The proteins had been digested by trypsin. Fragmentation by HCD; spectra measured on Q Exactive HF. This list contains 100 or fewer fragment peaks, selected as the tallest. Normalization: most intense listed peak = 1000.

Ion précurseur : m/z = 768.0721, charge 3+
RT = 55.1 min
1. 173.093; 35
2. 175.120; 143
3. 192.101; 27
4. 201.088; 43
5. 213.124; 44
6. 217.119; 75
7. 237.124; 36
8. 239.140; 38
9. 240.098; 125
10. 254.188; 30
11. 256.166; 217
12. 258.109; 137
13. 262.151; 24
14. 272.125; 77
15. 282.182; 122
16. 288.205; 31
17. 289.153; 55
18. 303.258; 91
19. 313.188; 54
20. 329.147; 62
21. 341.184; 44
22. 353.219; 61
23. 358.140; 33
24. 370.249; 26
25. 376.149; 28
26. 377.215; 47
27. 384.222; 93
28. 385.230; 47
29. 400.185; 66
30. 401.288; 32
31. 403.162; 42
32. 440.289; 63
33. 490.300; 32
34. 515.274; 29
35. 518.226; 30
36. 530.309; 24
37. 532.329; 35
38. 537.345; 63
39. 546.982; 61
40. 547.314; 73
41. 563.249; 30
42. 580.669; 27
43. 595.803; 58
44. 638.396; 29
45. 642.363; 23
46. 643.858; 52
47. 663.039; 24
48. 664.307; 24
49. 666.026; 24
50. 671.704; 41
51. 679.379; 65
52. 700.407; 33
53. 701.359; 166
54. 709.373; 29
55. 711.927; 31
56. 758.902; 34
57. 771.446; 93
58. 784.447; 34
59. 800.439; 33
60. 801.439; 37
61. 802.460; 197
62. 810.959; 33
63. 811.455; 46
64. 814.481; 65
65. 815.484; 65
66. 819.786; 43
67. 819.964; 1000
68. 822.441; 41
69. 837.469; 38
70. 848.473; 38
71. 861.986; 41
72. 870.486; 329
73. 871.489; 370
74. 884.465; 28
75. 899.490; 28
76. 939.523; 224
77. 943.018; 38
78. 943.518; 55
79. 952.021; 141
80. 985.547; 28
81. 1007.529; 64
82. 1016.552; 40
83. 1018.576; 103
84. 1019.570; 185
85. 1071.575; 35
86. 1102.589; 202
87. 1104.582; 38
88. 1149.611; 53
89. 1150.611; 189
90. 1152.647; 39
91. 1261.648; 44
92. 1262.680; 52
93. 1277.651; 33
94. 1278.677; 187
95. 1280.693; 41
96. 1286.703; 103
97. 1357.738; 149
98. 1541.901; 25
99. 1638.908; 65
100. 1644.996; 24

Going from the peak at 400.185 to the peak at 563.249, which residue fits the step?
The two peaks differ by 163.064; this matches tyrosine (Y), residue mass 163.063.

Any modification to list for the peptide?
Yes, it is modified: propionylation on K8 and propionylation on K10.

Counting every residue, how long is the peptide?
19 residues in total.

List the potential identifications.
AAEQYTPK(prop)AK(prop)YHGNVMLLR
Confidence: 90%

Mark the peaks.
y1 (175.120); y2 (288.205); y3 (401.288); y4 (532.329); y7 (802.460); y8 (939.523); y9 (1102.589); y10 (1286.703); y10(2+) (643.858); y11 (1357.738); y11(2+) (679.379); y12(2+) (771.446); y13 (1638.908); y13(2+) (819.964); y14(2+) (870.486); y15(2+) (952.021); b3 (272.125); b4 (400.185); b5 (563.249); y13-17(2+) (811.455); y14-17(2+) (861.986); y15-18(2+) (943.018); y15-17(2+) (943.518); y16-17(2+) (1007.529); y17-18(2+) (1071.575); AE-28 internal (173.093); AE internal (201.088); EQ-18 internal (240.098); PK(prop)-28 internal (254.188); K(prop)A internal (256.166); EQ internal (258.109); PK(prop) internal (282.182); AEQ internal (329.147); PK(prop)A internal (353.219); K(prop)AK(prop) internal (440.289); PK(prop)AK(prop) internal (537.345); PK(prop)AK(prop)Y internal (700.407); PK(prop)AK(prop)YH internal (837.469)

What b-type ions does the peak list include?
b3, b4 and b5.

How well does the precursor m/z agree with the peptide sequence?
We calculate m/z 768.0719, so the error is +0.2 ppm.